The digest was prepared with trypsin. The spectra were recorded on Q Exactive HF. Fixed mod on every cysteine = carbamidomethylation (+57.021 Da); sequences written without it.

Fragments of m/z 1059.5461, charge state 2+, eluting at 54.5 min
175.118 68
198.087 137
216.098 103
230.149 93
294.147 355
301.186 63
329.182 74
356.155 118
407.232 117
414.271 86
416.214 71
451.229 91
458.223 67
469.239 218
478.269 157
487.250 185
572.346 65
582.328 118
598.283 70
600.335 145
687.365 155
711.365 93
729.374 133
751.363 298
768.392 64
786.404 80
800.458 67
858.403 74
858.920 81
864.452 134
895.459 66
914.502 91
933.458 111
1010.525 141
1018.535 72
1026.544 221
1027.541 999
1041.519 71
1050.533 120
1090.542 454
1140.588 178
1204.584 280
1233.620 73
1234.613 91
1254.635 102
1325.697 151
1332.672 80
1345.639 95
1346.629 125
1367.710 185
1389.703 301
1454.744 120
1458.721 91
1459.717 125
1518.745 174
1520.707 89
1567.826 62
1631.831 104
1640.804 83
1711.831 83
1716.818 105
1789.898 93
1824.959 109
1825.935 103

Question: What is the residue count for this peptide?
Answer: The peptide is 21 residues long.

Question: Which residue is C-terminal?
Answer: That is lysine (K).

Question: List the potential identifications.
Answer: GSALSALEGKNPEIGSEAIM[Oxidation]K (0.99)

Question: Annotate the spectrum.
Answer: y2 = 294.147 | y3 = 407.232 | y4 = 478.269 | y7 = 751.363 | y8 = 864.452 | y10 = 1090.542 | y11 = 1204.584 | y12 = 1332.672 | y13 = 1389.703 | y14 = 1518.745 | y15 = 1631.831 | y17 = 1789.898 | y17++ = 895.459 | b3 = 216.098 | b4 = 329.182 | b5 = 416.214 | b6 = 487.250 | b7 = 600.335 | b8 = 729.374 | b9 = 786.404 | b10 = 914.502 | b13 = 1254.635 | b14 = 1367.710 | b17 = 1640.804 | b18 = 1711.831 | y2-CH4SO = 230.149 | y4-CH4SO = 414.271 | y7-CH4SO = 687.365 | y10-CH4SO = 1026.544 | y11-CH4SO = 1140.588 | y13-CH4SO = 1325.697 | y14-CH4SO = 1454.744 | y15-CH4SO = 1567.826 | b3-H2O = 198.087 | b6-H2O = 469.239 | b7-H2O = 582.328 | b8-H2O = 711.365 | b9-H2O = 768.392 | b11-H2O = 1010.525 | a4 = 301.186 | precursor-CH4SO++ = 1027.541 | precursor-H2O++ = 1050.533

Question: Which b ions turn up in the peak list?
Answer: b3, b4, b5, b6, b7, b8, b9, b10, b13, b14, b17 and b18.